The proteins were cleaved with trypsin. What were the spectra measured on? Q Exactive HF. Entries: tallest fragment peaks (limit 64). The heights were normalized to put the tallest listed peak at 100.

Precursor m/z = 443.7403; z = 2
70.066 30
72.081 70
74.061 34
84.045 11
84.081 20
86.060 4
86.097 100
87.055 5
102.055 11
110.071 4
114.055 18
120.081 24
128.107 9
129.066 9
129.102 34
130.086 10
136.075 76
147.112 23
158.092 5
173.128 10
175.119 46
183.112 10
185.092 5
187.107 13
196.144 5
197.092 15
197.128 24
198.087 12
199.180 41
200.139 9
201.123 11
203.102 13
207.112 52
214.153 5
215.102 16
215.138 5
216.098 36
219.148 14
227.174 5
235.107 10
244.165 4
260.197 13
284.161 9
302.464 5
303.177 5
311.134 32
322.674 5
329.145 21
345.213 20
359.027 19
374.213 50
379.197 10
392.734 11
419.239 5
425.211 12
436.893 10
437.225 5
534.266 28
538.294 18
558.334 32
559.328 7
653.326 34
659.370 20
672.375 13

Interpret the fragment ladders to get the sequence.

The precursor, m/z 443.7403 with charge state 2+, has neutral mass 885.466 Da.

Beginning at water plus a proton (19.018), read the y ions from the C-terminus:
y1 175.119: +156.101 = R
y2 303.177: +128.058 = Q
y3 374.213: +71.036 = A
y5 558.334: +184.121 = a gap that may be A + L/I (this step gives no order)
y6 672.375: +114.041 = N
Last y ion to whole peptide (MH+): 214.10 = a gap that may be D + V (this step gives no order)

b ions: N-terminus first, starting mass one proton (1.007):
b1 114.055: +113.048 = A with the terminal +42.01
b2 215.102: +101.047 = T
b3 329.145: +114.043 = N

From these steps alone: (+42.01)-ATN<184.121>AQR.

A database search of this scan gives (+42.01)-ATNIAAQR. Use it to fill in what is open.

IA weighs 184.121, for the gap of 184.121.
Peptide mass: 885.467 Da (calculated).

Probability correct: 0.99
Peak assignments: 74.061 immonium T; 84.045 immonium Q-17; 86.060 a1; 86.097 immonium L/I; 87.055 immonium N; 114.055 b1; 158.092 y1-17; 175.119 y1; 187.107 a2; 197.092 b2-18; 215.102 b2; 303.177 y2; 311.134 b3-18; 329.145 b3; 374.213 y3; 558.334 y5; 672.375 y6